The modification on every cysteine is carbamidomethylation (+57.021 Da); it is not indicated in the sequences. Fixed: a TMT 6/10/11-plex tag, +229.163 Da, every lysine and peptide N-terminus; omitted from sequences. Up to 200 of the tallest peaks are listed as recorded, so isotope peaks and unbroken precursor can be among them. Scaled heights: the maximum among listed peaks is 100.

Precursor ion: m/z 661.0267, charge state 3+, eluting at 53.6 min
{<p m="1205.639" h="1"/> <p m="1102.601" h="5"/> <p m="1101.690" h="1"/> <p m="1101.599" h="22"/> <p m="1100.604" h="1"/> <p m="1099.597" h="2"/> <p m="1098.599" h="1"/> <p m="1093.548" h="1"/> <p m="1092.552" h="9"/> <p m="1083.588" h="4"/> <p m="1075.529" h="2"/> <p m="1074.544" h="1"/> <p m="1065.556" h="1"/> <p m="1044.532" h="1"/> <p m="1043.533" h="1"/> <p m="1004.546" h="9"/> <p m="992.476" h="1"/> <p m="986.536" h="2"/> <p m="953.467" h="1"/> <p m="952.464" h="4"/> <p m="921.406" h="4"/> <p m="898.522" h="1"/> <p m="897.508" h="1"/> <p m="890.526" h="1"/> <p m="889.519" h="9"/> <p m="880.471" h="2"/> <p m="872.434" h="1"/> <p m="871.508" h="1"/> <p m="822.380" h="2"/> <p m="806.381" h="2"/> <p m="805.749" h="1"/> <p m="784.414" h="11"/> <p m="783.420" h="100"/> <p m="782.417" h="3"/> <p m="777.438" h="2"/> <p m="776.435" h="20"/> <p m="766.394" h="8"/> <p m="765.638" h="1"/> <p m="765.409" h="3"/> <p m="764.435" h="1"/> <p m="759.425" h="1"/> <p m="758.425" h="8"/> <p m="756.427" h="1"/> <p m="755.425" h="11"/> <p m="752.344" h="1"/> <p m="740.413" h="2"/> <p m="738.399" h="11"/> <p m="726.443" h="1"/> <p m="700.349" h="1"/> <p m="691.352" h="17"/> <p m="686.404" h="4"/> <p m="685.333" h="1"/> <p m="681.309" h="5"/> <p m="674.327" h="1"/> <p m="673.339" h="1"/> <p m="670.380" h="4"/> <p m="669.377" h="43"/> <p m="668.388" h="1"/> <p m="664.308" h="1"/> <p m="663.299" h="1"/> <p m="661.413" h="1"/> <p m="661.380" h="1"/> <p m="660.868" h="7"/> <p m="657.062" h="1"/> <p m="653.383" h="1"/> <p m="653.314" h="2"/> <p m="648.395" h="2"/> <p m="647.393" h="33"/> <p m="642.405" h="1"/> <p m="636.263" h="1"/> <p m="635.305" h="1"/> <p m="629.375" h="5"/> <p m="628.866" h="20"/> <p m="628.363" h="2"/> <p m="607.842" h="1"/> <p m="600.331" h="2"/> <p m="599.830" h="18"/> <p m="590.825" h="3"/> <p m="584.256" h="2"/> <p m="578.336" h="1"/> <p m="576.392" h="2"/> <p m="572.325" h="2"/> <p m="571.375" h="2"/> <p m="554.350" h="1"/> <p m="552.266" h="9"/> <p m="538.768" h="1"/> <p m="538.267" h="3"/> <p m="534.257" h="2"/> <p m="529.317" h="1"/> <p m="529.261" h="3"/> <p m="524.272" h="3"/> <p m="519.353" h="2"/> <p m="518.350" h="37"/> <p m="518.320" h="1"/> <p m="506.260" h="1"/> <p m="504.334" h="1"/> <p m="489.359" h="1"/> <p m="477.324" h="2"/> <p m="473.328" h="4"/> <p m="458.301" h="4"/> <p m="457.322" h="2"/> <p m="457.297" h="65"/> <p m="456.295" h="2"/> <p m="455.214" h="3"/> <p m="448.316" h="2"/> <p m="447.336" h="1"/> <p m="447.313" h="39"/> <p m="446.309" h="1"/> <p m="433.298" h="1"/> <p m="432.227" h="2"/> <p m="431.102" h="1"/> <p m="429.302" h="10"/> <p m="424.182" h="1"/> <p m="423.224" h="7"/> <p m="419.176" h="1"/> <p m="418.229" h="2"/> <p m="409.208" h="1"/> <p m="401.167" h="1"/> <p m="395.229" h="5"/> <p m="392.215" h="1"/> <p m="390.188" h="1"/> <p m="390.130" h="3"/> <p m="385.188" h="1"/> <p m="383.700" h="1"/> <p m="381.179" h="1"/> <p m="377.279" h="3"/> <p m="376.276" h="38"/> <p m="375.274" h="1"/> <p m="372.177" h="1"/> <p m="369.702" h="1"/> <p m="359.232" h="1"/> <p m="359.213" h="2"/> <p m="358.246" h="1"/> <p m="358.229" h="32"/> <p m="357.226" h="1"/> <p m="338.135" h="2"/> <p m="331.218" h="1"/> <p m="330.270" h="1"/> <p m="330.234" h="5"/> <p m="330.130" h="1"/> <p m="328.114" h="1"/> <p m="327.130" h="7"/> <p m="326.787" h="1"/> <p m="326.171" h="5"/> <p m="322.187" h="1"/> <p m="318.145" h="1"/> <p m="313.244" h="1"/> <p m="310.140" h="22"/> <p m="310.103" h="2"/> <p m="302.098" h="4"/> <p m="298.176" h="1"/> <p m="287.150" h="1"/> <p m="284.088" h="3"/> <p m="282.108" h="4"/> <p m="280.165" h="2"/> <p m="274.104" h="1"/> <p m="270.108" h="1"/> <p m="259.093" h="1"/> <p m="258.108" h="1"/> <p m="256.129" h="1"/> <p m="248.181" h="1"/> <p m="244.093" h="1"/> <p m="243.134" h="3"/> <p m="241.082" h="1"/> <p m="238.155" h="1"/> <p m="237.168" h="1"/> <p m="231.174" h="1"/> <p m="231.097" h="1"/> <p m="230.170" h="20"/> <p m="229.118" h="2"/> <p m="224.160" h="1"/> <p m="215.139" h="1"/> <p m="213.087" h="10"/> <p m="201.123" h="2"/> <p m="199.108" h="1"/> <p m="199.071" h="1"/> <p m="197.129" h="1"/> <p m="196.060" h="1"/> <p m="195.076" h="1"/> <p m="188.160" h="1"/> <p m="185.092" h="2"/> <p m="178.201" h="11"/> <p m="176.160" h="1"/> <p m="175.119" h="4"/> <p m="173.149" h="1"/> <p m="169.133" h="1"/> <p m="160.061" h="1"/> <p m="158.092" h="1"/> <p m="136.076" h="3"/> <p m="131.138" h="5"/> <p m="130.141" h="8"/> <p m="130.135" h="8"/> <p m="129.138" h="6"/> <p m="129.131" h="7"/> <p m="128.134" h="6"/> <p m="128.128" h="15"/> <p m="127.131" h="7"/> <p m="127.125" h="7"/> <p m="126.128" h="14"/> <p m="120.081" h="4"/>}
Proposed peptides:
1. QVPDNPPDLEEAAK 0.99
PTMs: only the fixed ones
Chemical formula: C81[13C]8H143N19[15N]2O29
Monoisotopic mass: 1980.0570 Da
Precursor error: +0.7 ppm
Explained intensity: 75%
Backbone bonds with an ion: 13 of 13
Protein: Isoform IIB2 of Low affinity immunoglobulin gamma Fc region receptor II (Fcgr2, P08101-2)
Location: 240-253
Taxon: Mus musculus
Fragment ions:
m/z 126.128: tag reporter
m/z 127.125: tag reporter
m/z 127.131: tag reporter
m/z 128.128: tag reporter
m/z 128.134: tag reporter
m/z 129.131: tag reporter
m/z 129.138: tag reporter
m/z 130.135: tag reporter
m/z 130.141: tag reporter
m/z 131.138: tag reporter
m/z 169.133: internal-VP-CO
m/z 185.092: internal-PD-CO
m/z 197.129: internal-VP
m/z 201.123: internal-DL-CO
m/z 213.087: internal-PD
m/z 215.139: internal-LE-CO
m/z 224.160: y2++
m/z 229.118: internal-DL
m/z 230.170: whole tag
m/z 231.097: internal-EE-CO
m/z 231.174: whole tag isotope
m/z 241.082: internal-EE-H2O
m/z 243.134: internal-LE
m/z 259.093: internal-EE
m/z 310.140: internal-PPD
m/z 326.171: internal-PDL
m/z 327.130: internal-PDN
m/z 330.130: internal-EEA
m/z 330.234: a1
m/z 358.229: b1
m/z 359.232: b1 isotope
m/z 372.177: internal-LEE
m/z 376.276: y1
m/z 377.279: y1 isotope
m/z 401.167: internal-EEAA
m/z 423.224: internal-PPDL
m/z 424.182: internal-PDNP
m/z 429.302: a2
m/z 447.313: y2
m/z 448.316: y2 isotope
m/z 455.214: internal-PDLE
m/z 457.297: b2
m/z 458.301: b2 isotope
m/z 518.350: y3
m/z 519.353: y3 isotope
m/z 552.266: internal-PPDLE
m/z 554.350: b3
m/z 584.256: internal-PDLEE
m/z 590.825: y9-H2O++
m/z 599.830: y9++
m/z 600.331: y9++ isotope
m/z 636.263: internal-PDNPPD
m/z 647.393: y4
m/z 648.395: y4 isotope
m/z 669.377: b4
m/z 670.380: b4 isotope
m/z 681.309: internal-PPDLEE
m/z 755.425: a5
m/z 756.427: a5 isotope
m/z 758.425: y5-H2O
m/z 759.425: y5-H2O isotope
m/z 765.409: b5-H2O
m/z 766.394: b5-NH3
m/z 776.435: y5
m/z 777.438: y5 isotope
m/z 783.420: b5
m/z 871.508: y6-H2O
m/z 880.471: b6
m/z 889.519: y6
m/z 890.526: y6 isotope
m/z 986.536: y7-H2O
m/z 1004.546: y7
m/z 1074.544: b8-H2O
m/z 1075.529: b8-NH3
m/z 1083.588: y8-H2O
m/z 1092.552: b8
m/z 1093.548: b8 isotope
m/z 1101.599: y8
m/z 1102.601: y8 isotope
m/z 1205.639: b9

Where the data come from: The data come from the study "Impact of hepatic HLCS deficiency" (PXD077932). The sample was obtained from Mus musculus. The sample: run type: fraction series; material: liver; genotype: Hlcs floxed; time: 24 h fasted; tmt mix: eGFP-injected control and iCre-injected Hlcs liver knockout; fraction: 21. Peptides were produced with trypsin as the protease. Fragmentation: HCD; instrument: Orbitrap Fusion Lumos.